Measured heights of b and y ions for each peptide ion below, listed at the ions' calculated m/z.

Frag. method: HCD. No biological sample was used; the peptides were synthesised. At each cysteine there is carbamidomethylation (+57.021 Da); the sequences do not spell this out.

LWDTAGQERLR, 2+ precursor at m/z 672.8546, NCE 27
[
175.119[18.0%] <y1>
288.203[3.0%] <y2>
300.171[10.0%] <b2>
415.198[4.0%] <b3>
444.304[10.0%] <y3>
465.759[100.0%] <y8++>
516.245[3.0%] <b4>
523.273[11.0%] <y9++>
587.282[4.0%] <b5>
616.313[9.0%] <y10++>
758.427[5.0%] <y6>
829.464[2.0%] <y7>
901.405[3.0%] <b8>
930.512[3.0%] <y8>
1045.538[6.0%] <y9>
1057.506[3.0%] <b9>
1170.590[7.0%] <b10>
]